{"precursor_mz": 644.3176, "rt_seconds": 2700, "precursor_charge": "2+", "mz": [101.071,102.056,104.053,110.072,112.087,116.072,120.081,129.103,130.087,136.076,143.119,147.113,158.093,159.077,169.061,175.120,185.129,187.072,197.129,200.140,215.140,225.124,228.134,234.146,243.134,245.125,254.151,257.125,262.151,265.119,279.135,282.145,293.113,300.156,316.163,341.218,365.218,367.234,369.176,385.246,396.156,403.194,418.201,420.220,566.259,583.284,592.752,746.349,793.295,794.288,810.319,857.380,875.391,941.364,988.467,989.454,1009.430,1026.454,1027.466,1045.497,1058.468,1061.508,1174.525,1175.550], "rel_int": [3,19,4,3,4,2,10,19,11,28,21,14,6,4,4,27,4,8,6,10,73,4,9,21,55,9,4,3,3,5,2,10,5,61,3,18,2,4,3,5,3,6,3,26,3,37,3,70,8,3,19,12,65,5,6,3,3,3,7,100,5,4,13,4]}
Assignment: LEGLEYYSASR [99%]
Mods: none; Calculated mass: 1286.6143 Da; Explained intensity: 71%; Bonds covered: 8 of 10; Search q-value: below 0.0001; From protein: Uncharacterized protein (FUT82_07795, A0A0B7GPS7)
Explained peaks: imm(E) 102.06, imm(R-NH3) 112.09, imm(Y) 136.08, y1-NH3 158.09, internal SA 159.08, internal EG-H2O 169.06, y1 175.12, internal EG 187.07, a2 215.14, b2-H2O 225.12, b2 243.13, y2-NH3 245.13, y2 262.15, internal EY-CO 265.12, b3-H2O 282.15, internal EY 293.11, b3 300.16, y3-NH3 316.16, y4-NH3 403.19, y4 420.22, y5-NH3 566.26, y5 583.28, y6 746.35, y7-H2O 857.38, y7 875.39, y8 988.47, y9 1045.50

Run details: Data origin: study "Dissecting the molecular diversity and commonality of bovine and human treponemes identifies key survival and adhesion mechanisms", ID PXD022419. The peptides come from proteins digested with trypsin. The experiment used Q Exactive as its mass spectrometer.